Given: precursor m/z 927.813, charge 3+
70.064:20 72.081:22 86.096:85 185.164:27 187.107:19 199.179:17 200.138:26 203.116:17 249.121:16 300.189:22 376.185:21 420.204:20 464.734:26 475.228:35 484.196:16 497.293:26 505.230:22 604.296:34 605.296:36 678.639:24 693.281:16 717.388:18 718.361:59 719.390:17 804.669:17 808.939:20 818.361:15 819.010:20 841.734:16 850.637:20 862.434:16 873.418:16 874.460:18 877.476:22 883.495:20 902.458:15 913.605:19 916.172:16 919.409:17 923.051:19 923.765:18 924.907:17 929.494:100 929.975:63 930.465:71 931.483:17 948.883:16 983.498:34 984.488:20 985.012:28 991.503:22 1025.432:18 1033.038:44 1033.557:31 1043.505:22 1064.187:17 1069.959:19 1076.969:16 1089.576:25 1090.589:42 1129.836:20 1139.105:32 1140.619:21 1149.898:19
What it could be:
1. LDFEVIVIERPWGEGIPLDDLEAR: fairly high, 90%
Elemental formula: C127H197N31O39; Protein match: Serine-glyoxylate aminotransferase (sgaA, G4T3S7); Residues the ladder does not order: L1-F3, I8-E9, R10-I16, P17-R24
Interpreted peaks:
y8(2+)	464.734
y15(2+)	862.434
y17(2+)	983.498
y18(2+)	1033.038
y19(2+)	1089.576
y20(2+)	1139.105
b3	376.185
b4	505.230
b5	604.296
b6	717.388
P immonium	70.064
V immonium	72.081
L/I immonium	86.096

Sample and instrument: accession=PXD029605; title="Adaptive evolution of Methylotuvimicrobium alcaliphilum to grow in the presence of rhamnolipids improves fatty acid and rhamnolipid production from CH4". Sample species: Methylotuvimicrobium alcaliphilum 20Z. Sample conditions: material: cells; medium: Pi medium with methane. enzyme=trypsin. Acquired on 6550 iFunnel Q-TOF LC/MS.